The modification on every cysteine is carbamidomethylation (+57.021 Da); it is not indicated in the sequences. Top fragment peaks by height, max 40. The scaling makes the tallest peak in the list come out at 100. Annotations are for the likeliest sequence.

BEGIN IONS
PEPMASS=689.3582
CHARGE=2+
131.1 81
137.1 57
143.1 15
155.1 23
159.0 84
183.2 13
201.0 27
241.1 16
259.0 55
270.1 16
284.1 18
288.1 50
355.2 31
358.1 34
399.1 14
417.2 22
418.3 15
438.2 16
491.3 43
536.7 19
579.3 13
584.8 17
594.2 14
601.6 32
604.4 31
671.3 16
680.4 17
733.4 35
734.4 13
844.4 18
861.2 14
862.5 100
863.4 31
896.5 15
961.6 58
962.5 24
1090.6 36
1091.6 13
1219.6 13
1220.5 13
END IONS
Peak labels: 155.1 (y1) | 284.1 (y2) | 355.2 (y3) | 491.3 (y4) | 604.4 (y5) | 733.4 (y6) | 862.5 (y7) | 961.6 (y8) | 1090.6 (y9) | 1219.6 (y10) | 159.0 (b2) | 288.1 (b3) | 417.2 (b4) | 137.1 (y1-H2O) | 844.4 (y7-H2O) | 270.1 (b3-H2O) | 399.1 (b4-H2O) | 131.1 (a2) | 680.4 (p-H2O++) | 734.4 (y6 iso1) | 863.4 (y7 iso1) | 962.5 (y8 iso1) | 1091.6 (y9 iso1) | 1220.5 (y10 iso1)
Best hit: SAEEVEEIK(+8.01)AEK(+8.01)
Confidence in the match: very high
Also possible: none
Mods: a heavy SILAC label on K9 and a heavy SILAC label on K12
Chemical formula: C45[13C]12H96N10[15N]4O24
Calculated monoisotopic mass: 1376.7006 Da
Mass error: +0.9 ppm
Intensity explained: 72%
Backbone bonds with an ion: 10 of 11
Source protein: Peptidyl-prolyl cis-trans isomerase-like 4 (PPIL4, Q8WUA2)
Residues: 204-215
Species: Homo sapiens
Residues the ladder does not order: S1-A2

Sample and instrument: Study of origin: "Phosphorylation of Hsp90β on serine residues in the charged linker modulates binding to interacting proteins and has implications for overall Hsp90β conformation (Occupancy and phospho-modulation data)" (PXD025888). The specimen is from Homo sapiens. Analysis was carried out on Orbitrap Fusion. Fragments were measured at unit resolution, so match them within 0.5 m/z.